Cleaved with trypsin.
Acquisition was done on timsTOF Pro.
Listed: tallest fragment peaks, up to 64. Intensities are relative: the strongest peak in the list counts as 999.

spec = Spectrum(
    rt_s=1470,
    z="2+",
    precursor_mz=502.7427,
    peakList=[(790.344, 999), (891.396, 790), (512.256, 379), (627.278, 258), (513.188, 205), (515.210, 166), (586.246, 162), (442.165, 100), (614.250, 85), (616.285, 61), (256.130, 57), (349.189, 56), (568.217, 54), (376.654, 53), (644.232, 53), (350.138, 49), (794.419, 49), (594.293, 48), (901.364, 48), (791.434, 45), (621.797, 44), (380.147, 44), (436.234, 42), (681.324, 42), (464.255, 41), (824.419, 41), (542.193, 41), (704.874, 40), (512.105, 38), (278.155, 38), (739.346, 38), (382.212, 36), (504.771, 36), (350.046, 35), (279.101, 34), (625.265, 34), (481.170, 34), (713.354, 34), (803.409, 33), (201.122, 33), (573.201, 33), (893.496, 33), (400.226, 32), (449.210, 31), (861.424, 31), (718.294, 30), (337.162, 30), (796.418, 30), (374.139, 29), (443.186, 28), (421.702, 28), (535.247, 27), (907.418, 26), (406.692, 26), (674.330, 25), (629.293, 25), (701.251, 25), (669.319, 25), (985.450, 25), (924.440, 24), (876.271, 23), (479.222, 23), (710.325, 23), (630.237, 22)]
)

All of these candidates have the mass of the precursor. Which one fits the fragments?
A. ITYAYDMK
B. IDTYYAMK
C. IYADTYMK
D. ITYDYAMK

Option D.

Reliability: 99%
Fragment matches:
278.155	y_2 +MK
349.189	y_3 +A
512.256	y_4 +Y
627.278	y_5 +D
790.344	y_6 +Y
891.396	y_7 +T
350.138	int(DYA)
380.147	int(TYD)
442.165	int(YDY)